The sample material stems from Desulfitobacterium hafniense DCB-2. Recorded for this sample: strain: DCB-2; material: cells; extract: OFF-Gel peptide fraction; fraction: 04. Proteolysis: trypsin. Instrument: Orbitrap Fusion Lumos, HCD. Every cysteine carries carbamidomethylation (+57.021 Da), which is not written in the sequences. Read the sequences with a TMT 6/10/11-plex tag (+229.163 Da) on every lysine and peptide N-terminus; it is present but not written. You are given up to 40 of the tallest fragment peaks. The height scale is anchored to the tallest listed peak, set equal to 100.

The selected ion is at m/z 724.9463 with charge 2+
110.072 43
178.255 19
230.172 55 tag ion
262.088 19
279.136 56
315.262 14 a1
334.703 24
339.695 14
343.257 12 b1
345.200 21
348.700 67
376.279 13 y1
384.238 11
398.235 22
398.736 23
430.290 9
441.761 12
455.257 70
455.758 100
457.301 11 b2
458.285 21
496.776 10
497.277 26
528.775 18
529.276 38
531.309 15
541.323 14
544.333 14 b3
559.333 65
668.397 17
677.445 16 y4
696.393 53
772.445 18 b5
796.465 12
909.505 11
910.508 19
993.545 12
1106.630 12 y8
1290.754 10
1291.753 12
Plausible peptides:
1. INSIDTSLK | fairly high
Calculated monoisotopic mass: 1447.8652 Da
Mass error: +8.9 ppm
Intensity explained: 16%
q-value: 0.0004
Protein match: Uncharacterized protein (Dhaf_2700, B8FWB4)
Organism: Desulfitobacterium hafniense
Precursor neutral mass: 1447.878 Da